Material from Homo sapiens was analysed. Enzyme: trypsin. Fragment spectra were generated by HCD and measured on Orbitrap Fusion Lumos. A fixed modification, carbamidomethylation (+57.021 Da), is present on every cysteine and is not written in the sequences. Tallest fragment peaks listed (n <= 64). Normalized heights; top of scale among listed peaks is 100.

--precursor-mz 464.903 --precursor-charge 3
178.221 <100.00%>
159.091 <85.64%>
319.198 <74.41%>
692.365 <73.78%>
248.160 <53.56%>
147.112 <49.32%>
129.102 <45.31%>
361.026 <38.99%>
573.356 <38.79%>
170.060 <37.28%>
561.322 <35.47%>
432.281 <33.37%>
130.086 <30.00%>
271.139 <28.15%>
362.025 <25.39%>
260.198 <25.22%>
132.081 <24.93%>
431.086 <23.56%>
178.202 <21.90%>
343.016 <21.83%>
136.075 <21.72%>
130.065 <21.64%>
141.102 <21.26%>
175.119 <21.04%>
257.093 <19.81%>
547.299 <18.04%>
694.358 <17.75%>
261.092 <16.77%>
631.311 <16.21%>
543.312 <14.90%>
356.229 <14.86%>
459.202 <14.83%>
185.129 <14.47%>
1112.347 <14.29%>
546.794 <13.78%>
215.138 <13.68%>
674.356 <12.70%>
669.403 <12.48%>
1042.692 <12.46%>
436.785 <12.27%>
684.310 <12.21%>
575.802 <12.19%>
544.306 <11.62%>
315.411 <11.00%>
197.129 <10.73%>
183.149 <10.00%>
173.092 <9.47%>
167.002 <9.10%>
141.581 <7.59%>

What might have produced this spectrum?
WSNAK[GG]MEIATK, confident

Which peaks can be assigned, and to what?
y1 (147.112) | y2 (248.160) | y3 (319.198) | y4 (432.281) | y5 (561.322) | y6 (692.365) | b4 (459.202) | y1-H2O (129.102) | y1-NH3 (130.086) | y5-H2O (543.312) | y6-H2O (674.356) | b5-NH3 (684.310) | W immonium (159.091)

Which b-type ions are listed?
b4.

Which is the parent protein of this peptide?
Inorganic pyrophosphatase (PPA1, Q15181), residues 53 to 63.